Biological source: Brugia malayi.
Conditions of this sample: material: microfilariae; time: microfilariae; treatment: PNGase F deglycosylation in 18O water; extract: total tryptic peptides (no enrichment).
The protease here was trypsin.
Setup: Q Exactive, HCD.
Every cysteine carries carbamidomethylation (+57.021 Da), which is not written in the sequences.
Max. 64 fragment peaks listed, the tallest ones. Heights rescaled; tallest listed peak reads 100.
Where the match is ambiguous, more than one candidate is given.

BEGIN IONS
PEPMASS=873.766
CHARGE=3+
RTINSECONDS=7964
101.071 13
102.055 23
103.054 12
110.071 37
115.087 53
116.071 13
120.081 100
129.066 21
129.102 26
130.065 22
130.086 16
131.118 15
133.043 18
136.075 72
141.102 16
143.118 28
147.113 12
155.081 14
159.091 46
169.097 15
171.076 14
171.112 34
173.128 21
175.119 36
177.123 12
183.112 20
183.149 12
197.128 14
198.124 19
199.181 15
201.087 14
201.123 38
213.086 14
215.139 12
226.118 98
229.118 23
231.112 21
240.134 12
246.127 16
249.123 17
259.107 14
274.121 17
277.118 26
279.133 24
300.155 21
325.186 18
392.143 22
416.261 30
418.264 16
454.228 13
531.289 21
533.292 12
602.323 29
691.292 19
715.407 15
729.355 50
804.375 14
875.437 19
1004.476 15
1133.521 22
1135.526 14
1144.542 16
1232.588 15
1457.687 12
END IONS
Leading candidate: VAEFEDIGTSIPQVEECIADLQR [90%]
Elemental formula: C112H179N29O41S
Theoretical neutral mass: 2618.2534 Da
Share of listed intensity explained: 40%
Cleavages seen: 14 of 22
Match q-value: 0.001
Order not shown by the fragments: V1-A2, F4-D6, G8-I11, P12-Q13, L21-Q22
Annotated peaks: 120.08 [immonium F] | 729.36 [y_12²⁺] | 175.12 [y_1] | 171.11 [b_2] | 416.26 [y_3] | 602.32 [y_5] | 143.12 [a_2] | 102.06 [immonium E] | 392.14 [int(FED)] | 1133.52 [y_9] | 300.16 [b_3] | 531.29 [y_4] | 875.44 [y_7] | 691.29 [b_6] | 133.04 [immonium C(cam)] | 325.19 [int(PQV)] | 1144.54 [b_11-H2O] | 1232.59 [y_10] | 715.41 [y_6] | 1004.48 [y_8] | 804.38 [b_7] | 454.23 [int(PQVE)] | 101.07 [immonium Q] | 1457.69 [y_12]